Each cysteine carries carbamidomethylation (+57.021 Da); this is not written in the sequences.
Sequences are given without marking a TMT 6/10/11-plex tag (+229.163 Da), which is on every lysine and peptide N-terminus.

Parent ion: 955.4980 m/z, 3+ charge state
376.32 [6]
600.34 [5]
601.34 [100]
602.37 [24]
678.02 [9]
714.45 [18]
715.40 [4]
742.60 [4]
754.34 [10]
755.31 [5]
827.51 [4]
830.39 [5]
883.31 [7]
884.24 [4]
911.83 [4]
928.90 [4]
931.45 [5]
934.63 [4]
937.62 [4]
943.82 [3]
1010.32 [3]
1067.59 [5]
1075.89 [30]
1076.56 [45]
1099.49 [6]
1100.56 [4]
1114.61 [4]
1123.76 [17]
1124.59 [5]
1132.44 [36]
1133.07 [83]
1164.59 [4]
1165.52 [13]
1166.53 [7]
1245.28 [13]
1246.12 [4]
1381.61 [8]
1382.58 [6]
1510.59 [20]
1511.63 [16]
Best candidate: DQQTQTSFSEEPQSSQLLPGAK
Confidence in the match: 0.90
Formula: C117[13C]8H200N30[15N]2O44 | Theoretical neutral mass: 2863.4605 Da | Precursor mass error: +4.1 ppm | Matched intensity: 63% | Taxon: Homo sapiens | Neutral mass: 2863.472 Da | Order not fixed by the main ion series: D1-Q5, S7-F8, S9-E10, P12-S14, S15-Q16, P19-A21
Matched peaks:
601.34 y4
1132.44 b18++ or y19++
1075.89 b17++
602.37 y4 isotope
1510.59 b11
714.45 y5
1123.76 b18-H2O++ or y19-H2O++
1511.63 b11 isotope
1245.28 b21++
1165.52 b8
678.02 y11++
1381.61 b10
1166.53 b8 isotope
1382.58 b10 isotope
376.32 y1
830.39 b5
931.45 b6
715.40 y5 isotope
827.51 y6
937.62 y7-H2O
742.60 y12++
911.83 b14++

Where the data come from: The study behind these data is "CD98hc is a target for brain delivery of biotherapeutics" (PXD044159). Material from Homo sapiens was analysed. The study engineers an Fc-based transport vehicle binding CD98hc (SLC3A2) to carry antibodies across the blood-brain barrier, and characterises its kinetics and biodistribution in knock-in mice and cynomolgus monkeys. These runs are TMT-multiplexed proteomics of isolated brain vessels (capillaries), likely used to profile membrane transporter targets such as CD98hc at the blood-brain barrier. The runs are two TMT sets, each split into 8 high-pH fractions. Cleavage enzyme: trypsin. MS/MS on Orbitrap Fusion, fragmentation by CID. Fragment masses are of low resolution, good to about 0.5 m/z.